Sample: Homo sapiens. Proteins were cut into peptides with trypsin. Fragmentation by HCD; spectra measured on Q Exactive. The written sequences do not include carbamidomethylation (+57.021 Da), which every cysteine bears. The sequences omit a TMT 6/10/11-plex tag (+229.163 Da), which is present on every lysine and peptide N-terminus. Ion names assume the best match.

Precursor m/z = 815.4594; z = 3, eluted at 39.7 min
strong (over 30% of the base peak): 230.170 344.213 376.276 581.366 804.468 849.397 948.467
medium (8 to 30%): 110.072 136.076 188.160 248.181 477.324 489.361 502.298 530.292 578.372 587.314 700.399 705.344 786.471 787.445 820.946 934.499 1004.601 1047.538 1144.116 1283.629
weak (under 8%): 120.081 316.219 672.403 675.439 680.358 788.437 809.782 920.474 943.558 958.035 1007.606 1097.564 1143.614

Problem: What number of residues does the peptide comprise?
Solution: 15 residues in total.

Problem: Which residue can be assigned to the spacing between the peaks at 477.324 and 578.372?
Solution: gap=101.048; residue=threonine (T); residue mass=101.048

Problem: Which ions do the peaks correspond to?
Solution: 230.17 is cleaved tag, 581.37 is y6^2, 804.47 is y5, 376.28 is y1, 344.21 is b1, 1283.63 is b9, 136.08 is immonium Y, 587.31 is b3, 700.40 is b4, 578.37 is y3, 530.29 is b2, 502.30 is a2, 934.50 is b6, 820.95 is b10^2, 477.32 is y2, 316.22 is a1, 672.40 is a4, 1097.56 is b7, 120.08 is immonium F, 809.78 is p-NH3^3, 958.04 is y13^2

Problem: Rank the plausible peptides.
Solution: NWGLSFYADKPETTK
Estimated confidence: very likely, 90%

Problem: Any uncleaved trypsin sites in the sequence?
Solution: Zero missed sites.

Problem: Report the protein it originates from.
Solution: Alpha-1-acid glycoprotein 2 (ORM2, P19652), residues 139 to 153.

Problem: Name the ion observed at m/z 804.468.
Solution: m/z 804.468 represents y5, namely the last 5 residues (PETTK), charge 1+.